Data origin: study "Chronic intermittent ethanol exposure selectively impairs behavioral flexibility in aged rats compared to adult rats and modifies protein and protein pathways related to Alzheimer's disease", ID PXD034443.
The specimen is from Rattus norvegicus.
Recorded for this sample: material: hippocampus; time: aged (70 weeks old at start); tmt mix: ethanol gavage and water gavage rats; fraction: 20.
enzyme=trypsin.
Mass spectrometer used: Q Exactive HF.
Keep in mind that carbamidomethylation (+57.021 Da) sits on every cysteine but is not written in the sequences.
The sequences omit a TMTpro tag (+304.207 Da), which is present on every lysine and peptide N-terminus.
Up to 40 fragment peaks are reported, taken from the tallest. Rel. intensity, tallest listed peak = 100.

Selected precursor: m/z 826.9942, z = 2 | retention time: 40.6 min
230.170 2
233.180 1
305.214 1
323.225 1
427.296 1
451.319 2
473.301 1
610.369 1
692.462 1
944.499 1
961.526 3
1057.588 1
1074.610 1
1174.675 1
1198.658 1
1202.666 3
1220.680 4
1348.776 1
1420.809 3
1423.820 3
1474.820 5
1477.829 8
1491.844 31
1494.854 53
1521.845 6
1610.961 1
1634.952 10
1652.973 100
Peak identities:
tag ion	305.214
y1	451.319
y7^2	610.369
y3	692.462
b5-NH3	944.499
b5	961.526
b6-NH3	1057.588
b6	1074.610
a7	1174.675
b7	1202.666
precursor	1652.973
Potential peptides: {"EELERLQK": "fair", "ERELELQK": "speculative"}
The fragments do not clearly separate these candidates.